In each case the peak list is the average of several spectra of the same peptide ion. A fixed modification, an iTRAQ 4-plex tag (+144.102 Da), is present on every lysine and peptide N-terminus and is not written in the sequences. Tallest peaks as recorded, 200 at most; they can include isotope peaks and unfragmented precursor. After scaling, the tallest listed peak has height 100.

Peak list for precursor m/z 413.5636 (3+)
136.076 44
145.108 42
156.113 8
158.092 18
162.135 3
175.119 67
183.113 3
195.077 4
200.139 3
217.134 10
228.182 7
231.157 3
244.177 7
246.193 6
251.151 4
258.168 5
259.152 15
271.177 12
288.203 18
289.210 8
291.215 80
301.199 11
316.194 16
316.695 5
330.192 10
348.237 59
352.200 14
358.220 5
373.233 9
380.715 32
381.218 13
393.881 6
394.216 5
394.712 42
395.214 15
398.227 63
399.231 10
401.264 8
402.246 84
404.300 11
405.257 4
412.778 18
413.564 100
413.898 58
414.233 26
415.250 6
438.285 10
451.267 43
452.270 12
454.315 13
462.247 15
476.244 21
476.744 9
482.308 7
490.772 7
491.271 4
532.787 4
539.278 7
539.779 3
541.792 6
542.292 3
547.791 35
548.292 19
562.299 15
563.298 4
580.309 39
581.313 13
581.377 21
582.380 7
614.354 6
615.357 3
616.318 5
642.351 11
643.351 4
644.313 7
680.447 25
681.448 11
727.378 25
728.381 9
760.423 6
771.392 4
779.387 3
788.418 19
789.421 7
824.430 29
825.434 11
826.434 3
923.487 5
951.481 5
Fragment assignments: 175.119 y1 +R, 288.203 y2 +L, 451.267 y3 +Y, 580.309 y4 +E, 727.378 y5 +F, 824.430 y6 +P, 490.772 y7²⁺ +R, 259.152 b1 +N, 415.250 b2 +R, 330.192 b4²⁺ +PF, 788.418 b5 +E, 394.712 b5²⁺, 951.481 b6 +Y, 476.244 b6²⁺, 532.787 b7²⁺ +L, 158.092 y1-NH3, 271.177 y2-NH3, 562.299 y4-H2O, 398.227 b2-NH3, 642.351 b4-NH3, 771.392 b5-NH3, 231.157 a1, 760.423 a5, 923.487 a6, 413.564 p³⁺, 136.076 Y immonium, 145.108 intact tag, 289.210 y2 iso1, 395.214 b5²⁺ iso1, 399.231 b2-NH3 iso1, 413.898 p³⁺ iso1, 414.233 p³⁺ iso2, 452.270 y3 iso1, 476.744 b6²⁺ iso1, 491.271 y7²⁺ iso1, 563.298 y4-H2O iso1, 581.313 y4 iso1, 643.351 b4-NH3 iso1, 728.381 y5 iso1, 789.421 b5 iso1, 825.434 y6 iso1, 826.434 y6 iso2
Top hit: NRPFEYLR
Estimated confidence: confident, 99%
Modifications: only the fixed ones
Chemical formula: C54[13C]3H87N16[15N]O14
Theoretical neutral mass: 1237.6689 Da
Intensity explained: 57%
Cleavages seen: 7 of 7
Residues the ladder does not order: none

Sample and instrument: This one is from Plasmodium falciparum. The technique used to fragment the peptides was HCD.